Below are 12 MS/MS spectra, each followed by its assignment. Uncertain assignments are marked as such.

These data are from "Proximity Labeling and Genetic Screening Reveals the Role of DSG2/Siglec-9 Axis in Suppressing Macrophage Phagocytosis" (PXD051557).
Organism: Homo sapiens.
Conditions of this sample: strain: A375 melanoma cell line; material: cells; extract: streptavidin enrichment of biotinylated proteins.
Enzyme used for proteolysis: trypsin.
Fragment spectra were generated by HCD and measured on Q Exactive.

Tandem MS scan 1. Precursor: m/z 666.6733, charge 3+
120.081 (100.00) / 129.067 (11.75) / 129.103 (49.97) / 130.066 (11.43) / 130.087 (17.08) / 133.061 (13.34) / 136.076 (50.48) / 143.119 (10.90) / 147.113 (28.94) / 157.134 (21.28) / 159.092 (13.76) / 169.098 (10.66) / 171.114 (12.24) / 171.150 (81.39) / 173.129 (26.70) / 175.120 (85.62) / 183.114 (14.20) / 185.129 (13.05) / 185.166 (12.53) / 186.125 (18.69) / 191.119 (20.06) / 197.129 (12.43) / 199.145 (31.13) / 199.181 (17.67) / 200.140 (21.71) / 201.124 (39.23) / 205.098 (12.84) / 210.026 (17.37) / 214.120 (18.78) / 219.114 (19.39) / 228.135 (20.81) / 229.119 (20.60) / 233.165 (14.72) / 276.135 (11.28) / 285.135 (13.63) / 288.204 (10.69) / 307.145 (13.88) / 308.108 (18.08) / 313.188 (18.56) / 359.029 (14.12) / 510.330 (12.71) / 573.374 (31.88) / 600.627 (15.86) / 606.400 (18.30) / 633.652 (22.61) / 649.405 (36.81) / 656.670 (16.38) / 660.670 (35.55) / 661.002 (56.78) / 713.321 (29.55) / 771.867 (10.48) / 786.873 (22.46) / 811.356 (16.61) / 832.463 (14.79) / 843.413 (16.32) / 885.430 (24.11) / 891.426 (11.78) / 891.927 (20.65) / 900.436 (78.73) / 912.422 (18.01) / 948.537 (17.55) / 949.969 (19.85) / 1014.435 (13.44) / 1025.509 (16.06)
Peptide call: no peptide assigned

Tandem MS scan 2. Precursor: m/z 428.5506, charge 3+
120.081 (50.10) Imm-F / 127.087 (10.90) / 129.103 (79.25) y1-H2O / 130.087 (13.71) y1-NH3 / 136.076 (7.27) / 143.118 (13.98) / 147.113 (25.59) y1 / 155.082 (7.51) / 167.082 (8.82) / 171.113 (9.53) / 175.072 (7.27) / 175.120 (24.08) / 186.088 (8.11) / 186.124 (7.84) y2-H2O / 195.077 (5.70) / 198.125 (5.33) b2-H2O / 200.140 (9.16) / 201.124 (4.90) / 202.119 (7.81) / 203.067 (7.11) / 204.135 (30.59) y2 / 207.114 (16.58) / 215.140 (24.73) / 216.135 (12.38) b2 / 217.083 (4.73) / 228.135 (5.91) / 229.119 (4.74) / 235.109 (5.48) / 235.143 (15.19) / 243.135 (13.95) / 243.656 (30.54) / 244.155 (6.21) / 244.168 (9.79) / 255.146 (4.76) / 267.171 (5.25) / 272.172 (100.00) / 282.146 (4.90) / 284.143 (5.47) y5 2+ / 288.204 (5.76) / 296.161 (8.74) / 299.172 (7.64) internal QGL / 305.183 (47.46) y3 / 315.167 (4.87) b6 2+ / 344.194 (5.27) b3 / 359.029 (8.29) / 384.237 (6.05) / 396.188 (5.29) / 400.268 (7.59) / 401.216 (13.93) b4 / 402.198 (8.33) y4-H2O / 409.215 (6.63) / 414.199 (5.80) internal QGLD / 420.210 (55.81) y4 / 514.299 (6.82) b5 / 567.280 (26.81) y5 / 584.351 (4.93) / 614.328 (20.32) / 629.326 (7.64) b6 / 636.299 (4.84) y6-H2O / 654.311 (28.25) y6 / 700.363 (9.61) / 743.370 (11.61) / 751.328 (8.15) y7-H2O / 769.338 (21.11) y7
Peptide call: SKQGLDSFDTGK isolated at M+1 (prob. 0.99)
Elemental formula: C54H87N15O21 | Intensity explained: 50% | Cleavages seen: 10 of 11 | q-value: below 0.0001 | Source protein: Elongin-A (ELOA, Q14241) | Taxon: Homo sapiens

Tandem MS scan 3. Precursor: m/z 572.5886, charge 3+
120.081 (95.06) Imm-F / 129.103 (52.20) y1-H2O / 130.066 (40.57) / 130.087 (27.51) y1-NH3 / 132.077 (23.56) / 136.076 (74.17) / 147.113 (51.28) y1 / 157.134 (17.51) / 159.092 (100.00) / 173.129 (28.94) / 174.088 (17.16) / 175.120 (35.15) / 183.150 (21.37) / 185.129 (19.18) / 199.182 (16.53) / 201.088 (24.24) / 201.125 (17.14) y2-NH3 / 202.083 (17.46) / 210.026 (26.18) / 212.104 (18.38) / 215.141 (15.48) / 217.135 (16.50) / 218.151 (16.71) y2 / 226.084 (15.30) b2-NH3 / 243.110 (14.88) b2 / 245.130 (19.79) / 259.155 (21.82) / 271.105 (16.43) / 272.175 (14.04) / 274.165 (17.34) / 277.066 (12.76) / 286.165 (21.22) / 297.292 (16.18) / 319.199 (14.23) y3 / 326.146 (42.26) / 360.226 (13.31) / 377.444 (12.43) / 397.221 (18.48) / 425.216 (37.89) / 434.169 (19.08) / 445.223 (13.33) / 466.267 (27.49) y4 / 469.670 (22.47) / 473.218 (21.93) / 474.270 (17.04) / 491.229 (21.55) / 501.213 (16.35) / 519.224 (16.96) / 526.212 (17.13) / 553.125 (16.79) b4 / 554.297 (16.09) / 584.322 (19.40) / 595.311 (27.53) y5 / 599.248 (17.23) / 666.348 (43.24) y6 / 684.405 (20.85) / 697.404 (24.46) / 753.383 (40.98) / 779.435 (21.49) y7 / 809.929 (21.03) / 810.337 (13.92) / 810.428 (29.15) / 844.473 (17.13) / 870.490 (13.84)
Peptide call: NQEQLAAELAEFTAK with an iron(III) ion in place of three protons (+52.911 Da) (unlocalised) (prob. 0.90)
Source protein: Radixin (RDX, P35241) | Taxon: Homo sapiens

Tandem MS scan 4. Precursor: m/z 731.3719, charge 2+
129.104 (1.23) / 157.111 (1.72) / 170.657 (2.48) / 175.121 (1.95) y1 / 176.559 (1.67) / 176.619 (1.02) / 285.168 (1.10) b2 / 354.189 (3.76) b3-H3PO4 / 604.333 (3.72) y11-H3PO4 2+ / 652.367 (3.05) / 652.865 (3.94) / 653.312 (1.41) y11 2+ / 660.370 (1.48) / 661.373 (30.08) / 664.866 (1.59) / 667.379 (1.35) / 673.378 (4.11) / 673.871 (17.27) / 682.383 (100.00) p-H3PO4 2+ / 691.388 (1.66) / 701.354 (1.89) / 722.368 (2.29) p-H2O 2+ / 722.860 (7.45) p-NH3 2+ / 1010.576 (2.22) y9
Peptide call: RQS[+79.9663]PSPSTRPIR (prob. 0.60)

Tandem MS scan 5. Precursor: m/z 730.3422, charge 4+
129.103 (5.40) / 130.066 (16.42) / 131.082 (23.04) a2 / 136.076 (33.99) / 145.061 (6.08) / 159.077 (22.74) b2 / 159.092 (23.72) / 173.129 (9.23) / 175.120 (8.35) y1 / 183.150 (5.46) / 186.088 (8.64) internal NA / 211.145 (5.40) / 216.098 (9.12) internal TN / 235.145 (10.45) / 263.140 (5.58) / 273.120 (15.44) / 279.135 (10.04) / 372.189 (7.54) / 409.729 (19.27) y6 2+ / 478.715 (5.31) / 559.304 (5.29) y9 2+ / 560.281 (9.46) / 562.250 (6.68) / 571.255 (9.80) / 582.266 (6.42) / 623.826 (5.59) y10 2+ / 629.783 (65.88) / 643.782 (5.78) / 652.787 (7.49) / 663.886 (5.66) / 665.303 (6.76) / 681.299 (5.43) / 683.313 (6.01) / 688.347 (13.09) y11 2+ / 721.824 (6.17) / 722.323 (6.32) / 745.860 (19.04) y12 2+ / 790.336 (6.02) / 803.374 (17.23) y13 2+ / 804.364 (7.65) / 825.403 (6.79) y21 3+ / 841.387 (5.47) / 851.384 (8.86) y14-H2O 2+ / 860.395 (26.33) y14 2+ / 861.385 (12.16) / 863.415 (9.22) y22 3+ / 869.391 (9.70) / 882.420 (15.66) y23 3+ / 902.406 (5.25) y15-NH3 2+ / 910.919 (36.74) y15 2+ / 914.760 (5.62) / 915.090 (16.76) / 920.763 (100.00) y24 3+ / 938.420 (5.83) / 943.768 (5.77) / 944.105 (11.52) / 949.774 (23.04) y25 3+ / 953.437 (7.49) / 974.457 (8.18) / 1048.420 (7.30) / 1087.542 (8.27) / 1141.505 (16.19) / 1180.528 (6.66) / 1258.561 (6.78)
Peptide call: ASN[+0.9840]GNARPETVTNDDEEALDEETKRR (prob. 0.50); alternatively ASNGN[+0.9840]ARPETVTNDDEEALDEETKRR (prob. 0.35)
Positional isomers that this scan does not fully resolve.
Source protein: RNA-binding protein 25 (RBM25, P49756) | Taxon: Homo sapiens

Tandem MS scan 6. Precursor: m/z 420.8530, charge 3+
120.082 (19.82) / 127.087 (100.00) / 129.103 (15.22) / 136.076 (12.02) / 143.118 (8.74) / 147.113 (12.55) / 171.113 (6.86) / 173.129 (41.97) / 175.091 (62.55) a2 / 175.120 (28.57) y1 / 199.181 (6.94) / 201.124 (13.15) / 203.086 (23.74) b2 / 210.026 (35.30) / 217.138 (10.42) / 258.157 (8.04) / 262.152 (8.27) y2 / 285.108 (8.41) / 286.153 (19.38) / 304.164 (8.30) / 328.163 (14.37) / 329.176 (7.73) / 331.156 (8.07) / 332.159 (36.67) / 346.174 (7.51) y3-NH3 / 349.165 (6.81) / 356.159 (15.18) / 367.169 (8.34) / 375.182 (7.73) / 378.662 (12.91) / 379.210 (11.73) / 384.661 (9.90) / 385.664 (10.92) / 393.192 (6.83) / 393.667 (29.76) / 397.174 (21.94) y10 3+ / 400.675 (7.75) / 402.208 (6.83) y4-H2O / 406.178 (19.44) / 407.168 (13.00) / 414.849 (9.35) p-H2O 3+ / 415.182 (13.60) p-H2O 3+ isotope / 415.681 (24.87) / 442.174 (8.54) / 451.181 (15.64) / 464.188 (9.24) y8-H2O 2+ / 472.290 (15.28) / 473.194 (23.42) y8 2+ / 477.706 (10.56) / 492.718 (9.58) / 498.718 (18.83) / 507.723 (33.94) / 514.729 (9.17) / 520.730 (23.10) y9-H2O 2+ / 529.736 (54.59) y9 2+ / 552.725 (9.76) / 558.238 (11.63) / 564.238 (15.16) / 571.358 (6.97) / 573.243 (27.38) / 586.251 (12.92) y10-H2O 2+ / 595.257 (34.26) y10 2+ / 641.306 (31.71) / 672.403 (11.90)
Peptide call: AMLDQLMGTSR, carrying a calcium ion in place of two protons (+37.947 Da) at an undetermined site (prob. 0.90)
Source protein: Putative RNA-binding protein Luc7-like 2 (LUC7L2, Q9Y383) | Taxon: Homo sapiens

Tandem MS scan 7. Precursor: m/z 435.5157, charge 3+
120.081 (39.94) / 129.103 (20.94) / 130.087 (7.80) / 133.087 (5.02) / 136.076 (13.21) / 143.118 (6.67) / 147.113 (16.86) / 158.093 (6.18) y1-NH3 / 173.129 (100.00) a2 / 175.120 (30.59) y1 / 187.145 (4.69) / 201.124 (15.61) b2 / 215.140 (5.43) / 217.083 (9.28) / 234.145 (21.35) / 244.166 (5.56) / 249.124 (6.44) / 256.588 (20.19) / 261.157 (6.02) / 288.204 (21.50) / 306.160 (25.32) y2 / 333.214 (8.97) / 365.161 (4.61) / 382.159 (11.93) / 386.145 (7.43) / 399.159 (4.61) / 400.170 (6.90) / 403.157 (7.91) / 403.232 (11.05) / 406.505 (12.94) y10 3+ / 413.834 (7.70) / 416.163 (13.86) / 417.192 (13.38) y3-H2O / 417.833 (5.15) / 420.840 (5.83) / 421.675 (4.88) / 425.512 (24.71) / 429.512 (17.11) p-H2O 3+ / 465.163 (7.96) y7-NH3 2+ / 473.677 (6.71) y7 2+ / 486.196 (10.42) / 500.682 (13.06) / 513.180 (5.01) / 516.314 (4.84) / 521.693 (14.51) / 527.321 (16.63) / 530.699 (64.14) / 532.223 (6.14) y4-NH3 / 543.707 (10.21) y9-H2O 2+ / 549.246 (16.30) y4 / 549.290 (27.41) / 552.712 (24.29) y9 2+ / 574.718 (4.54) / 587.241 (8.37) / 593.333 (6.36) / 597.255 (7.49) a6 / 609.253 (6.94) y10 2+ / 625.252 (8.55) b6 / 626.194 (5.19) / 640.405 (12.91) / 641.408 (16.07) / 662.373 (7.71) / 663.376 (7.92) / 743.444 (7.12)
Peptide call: SLGTDLMNEMR + a calcium ion in place of two protons (+37.947 Da) (site open) (prob. 0.90)
Source protein: Integrin beta-1 (ITGB1, P05556) | Taxon: Homo sapiens

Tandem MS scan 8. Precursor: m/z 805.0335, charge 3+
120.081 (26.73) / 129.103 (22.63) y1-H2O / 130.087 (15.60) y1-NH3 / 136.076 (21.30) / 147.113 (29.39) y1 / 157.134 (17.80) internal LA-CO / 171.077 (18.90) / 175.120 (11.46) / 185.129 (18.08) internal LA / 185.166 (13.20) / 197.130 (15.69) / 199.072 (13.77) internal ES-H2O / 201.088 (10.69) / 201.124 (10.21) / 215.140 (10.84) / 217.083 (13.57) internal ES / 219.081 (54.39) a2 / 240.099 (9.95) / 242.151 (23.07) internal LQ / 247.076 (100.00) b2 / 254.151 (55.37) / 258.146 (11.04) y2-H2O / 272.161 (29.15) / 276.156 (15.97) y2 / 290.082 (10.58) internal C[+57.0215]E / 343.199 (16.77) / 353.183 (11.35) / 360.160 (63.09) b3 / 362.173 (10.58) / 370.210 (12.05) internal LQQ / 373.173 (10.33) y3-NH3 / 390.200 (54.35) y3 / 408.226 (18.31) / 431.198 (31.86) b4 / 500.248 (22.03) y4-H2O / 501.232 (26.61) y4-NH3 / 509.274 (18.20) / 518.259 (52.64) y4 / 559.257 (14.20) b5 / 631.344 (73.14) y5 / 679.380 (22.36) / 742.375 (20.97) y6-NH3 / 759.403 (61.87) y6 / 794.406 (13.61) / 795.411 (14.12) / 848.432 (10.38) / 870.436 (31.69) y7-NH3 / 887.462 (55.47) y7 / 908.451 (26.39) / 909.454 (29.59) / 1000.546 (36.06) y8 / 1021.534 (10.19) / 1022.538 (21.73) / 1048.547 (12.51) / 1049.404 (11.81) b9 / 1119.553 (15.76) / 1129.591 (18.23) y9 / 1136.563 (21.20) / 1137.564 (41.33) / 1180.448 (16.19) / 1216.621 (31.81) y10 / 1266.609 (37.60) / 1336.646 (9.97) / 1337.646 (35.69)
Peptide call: DMLAQC[+57.0215]ESNM[+15.9949]SELQQLQNEK isolated at M+1 (prob. 0.90)
Elemental formula: C95H158N28O39S3 | Intensity explained: 60% | Cleavages seen: 15 of 19 | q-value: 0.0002 | Source protein: Serine/threonine-protein kinase 10 (STK10, O94804) | Taxon: Homo sapiens

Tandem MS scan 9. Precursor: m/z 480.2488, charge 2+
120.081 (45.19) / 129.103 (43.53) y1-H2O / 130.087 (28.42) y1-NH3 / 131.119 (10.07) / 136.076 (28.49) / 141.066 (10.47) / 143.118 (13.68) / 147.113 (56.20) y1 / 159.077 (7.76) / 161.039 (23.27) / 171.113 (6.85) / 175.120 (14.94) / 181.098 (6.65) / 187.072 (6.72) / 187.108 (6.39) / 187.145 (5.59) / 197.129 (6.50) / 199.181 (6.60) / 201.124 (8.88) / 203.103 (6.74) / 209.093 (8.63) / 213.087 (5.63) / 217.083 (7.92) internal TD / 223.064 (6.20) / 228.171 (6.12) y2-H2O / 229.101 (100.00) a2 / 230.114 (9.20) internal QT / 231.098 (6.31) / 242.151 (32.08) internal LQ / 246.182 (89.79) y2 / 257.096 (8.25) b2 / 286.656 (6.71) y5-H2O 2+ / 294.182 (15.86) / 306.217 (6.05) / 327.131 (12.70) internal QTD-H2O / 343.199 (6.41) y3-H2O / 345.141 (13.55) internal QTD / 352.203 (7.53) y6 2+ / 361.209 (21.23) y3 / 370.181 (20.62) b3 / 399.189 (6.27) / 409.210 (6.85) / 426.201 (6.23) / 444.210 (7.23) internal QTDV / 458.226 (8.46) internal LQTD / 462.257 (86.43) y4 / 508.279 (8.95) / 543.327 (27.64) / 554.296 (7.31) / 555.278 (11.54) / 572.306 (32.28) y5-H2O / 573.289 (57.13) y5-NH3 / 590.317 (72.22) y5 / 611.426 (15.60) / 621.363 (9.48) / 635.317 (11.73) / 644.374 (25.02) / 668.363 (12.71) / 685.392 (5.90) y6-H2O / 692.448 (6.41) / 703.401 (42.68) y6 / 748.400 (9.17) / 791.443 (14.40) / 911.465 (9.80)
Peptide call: C[+39.9949]ILQTDVK (prob. 0.75)

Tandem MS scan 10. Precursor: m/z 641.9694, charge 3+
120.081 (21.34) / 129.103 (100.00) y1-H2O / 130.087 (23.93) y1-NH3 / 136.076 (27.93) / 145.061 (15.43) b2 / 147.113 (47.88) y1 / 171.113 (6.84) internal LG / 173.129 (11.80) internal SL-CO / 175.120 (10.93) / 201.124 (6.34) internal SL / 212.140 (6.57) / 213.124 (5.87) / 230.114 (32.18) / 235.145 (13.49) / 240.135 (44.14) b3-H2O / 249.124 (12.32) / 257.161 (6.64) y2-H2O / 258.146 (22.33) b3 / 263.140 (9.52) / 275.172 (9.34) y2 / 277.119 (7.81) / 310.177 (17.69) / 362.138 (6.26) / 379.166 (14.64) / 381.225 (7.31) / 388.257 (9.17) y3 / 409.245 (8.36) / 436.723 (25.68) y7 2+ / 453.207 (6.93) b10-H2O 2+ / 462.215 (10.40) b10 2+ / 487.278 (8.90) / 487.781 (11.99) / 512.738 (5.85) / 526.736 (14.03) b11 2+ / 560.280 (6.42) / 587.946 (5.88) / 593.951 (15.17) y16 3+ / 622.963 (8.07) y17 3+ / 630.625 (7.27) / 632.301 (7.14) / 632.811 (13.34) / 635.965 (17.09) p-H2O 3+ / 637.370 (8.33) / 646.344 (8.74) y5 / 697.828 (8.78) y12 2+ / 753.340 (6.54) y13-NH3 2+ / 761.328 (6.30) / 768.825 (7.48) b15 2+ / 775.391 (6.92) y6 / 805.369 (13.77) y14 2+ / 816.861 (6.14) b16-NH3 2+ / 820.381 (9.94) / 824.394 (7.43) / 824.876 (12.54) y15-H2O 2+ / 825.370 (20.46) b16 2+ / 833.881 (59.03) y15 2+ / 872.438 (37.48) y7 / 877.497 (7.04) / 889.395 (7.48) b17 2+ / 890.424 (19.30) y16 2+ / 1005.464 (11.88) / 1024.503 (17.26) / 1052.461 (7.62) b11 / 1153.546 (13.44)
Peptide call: GSLGSQGAKDEPEEELQK and a sodium ion in place of a proton (+21.982 Da), position not fixed by the fragments (prob. 0.90)
Source protein: Treacle protein (TCOF1, Q13428) | Taxon: Homo sapiens

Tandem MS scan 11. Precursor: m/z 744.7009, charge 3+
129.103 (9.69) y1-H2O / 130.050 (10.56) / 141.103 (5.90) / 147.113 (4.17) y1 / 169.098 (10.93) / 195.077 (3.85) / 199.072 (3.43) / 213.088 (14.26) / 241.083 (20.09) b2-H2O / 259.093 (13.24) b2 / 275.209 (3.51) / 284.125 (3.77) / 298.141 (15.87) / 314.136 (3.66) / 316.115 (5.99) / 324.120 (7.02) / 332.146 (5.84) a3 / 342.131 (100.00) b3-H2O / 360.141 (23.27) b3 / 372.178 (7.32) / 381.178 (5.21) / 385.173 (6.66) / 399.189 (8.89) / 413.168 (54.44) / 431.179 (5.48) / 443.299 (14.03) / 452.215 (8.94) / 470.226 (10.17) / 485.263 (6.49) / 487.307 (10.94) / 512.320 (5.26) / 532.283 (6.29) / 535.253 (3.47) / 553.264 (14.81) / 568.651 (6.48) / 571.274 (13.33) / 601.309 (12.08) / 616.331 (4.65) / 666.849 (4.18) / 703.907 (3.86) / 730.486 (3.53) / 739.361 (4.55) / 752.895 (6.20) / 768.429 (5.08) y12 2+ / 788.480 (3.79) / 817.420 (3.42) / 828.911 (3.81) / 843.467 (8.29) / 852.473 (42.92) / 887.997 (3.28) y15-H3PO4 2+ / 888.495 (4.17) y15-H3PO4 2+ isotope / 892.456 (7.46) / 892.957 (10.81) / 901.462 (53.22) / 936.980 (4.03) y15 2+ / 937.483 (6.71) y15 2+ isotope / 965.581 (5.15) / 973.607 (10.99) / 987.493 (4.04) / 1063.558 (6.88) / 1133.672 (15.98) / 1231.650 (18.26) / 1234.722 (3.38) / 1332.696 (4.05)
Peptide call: EETT[+79.9663]GVC[+57.0215]M[+15.9949]YPPIKTRLIK (prob. 0.25); alternatively EETTGVC[+57.0215]M[+15.9949]Y[+79.9663]PPIKTRLIK (prob. 0.15); alternatively EETTGVC[+57.0215]M[+15.9949]YPPIKT[+79.9663]RLIK (prob. 0.05)
Positional isomers that this scan does not fully resolve.

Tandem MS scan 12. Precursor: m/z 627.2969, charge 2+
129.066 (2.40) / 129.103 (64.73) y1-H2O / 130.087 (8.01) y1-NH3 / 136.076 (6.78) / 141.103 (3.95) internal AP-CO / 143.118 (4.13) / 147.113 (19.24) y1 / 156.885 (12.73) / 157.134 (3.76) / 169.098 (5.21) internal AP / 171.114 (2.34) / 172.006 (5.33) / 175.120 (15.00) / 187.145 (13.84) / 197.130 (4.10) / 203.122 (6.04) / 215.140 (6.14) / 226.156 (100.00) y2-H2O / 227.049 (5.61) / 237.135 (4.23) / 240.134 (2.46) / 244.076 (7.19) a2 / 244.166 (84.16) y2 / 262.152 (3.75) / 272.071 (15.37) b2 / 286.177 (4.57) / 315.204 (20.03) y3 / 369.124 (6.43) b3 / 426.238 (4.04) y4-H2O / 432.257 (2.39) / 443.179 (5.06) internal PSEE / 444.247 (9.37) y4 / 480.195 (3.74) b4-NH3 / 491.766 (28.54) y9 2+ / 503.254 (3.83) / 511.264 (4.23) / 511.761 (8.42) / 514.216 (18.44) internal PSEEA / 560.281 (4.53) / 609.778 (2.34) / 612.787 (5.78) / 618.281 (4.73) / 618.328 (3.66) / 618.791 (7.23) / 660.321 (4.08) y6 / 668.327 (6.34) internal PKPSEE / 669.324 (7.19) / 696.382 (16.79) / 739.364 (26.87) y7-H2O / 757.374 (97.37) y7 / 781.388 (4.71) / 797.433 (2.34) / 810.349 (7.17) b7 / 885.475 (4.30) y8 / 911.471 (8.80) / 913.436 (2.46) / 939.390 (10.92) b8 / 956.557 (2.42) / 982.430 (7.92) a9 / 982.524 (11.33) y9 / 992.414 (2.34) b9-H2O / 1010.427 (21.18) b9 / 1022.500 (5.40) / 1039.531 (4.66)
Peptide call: C[+57.0215]Q[-17.0265]PKPSEEAPK (prob. 0.90)
Elemental formula: C53H84N14O19S | Intensity explained: 75% | Cleavages seen: 8 of 10 | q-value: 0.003 | Source protein: Coiled-coil domain-containing protein 86 (CCDC86, Q9H6F5) | Taxon: Homo sapiens